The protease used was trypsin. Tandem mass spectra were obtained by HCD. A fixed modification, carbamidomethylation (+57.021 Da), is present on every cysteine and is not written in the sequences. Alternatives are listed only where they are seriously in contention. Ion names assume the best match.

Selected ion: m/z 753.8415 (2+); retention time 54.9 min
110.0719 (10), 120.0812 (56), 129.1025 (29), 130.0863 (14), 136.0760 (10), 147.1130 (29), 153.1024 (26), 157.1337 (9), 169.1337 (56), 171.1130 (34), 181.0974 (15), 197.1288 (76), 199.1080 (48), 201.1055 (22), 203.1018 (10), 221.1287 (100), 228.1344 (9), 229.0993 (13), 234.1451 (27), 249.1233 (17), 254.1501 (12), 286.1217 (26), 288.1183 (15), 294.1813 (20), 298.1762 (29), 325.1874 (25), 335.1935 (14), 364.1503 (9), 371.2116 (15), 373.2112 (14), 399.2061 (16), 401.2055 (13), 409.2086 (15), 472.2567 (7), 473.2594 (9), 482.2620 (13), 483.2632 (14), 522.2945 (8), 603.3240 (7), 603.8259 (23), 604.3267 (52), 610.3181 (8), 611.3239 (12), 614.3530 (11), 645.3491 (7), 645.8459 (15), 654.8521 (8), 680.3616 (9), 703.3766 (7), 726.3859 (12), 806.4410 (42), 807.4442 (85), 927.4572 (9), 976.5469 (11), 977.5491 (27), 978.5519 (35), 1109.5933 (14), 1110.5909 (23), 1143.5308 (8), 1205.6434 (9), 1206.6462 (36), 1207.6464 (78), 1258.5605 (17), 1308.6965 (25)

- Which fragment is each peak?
  221.1287	a2
120.0812	Imm-F
147.1130	y1
129.1025	y1-H2O
294.1813	y2
249.1233	b2
1258.5605	y11
409.2086	y3
130.0863	y1-NH3
726.3859	y6
927.4572	y8
364.1503	b3
522.2945	y4
1143.5308	y10

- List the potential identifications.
  TFDTDNSGFIDFK
Chance of being right: 0.99